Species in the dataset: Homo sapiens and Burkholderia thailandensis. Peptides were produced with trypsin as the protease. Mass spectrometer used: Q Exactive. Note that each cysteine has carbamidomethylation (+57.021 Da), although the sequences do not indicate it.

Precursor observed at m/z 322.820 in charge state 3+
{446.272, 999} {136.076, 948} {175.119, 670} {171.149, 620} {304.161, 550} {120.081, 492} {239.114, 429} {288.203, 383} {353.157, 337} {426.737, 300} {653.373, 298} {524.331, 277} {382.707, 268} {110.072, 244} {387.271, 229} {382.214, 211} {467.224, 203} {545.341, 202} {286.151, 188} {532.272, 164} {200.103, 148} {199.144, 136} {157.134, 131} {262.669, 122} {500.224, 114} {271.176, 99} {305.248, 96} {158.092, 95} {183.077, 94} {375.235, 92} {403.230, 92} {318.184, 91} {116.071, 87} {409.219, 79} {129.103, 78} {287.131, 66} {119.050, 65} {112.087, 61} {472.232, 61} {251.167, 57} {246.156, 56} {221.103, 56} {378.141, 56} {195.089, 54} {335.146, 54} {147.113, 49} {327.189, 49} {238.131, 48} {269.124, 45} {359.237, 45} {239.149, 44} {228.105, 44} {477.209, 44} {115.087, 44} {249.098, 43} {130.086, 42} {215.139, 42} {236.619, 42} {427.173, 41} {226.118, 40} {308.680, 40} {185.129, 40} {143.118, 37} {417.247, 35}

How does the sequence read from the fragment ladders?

The precursor at m/z 322.820, charge 3+, has a neutral mass of 965.438 Da.

With water plus a proton (19.018) as the starting point, the y ladder from the C-terminus reads:
y1 175.119: +156.101 = R
y2 304.161: +129.042 = E
y3 467.224: +163.063 = Y
MH+ exceeds the last y ion by 499.22, corresponding to an unassigned stretch

b ions read from the N-terminal end; the starting point is a proton (1.007):
b2 239.114: +238.107 = a gap consistent with H + T
b3 353.157: +114.043 = N
b4 500.224: +147.067 = F
The last b ion falls 448.21 short of MH+ minus water, which corresponds to an unassigned stretch

These singly charged ions give only part of the sequence: {238.107}NFYER.

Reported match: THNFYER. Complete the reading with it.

The gap of 238.107 is TH, calculated 238.107.
The peptide's calculated mass is 965.436 Da.

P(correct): 95%
Assigned peaks:
immonium H	110.072
immonium R-NH3	112.087
immonium F	120.081
immonium Y	136.076
y1-NH3	158.092
y1	175.119
b2-H2O	221.103
b2	239.114
y2-H2O	286.151
y2-NH3	287.131
y2	304.161
b3-H2O	335.146
b3	353.157
y3	467.224
a4	472.232
b4	500.224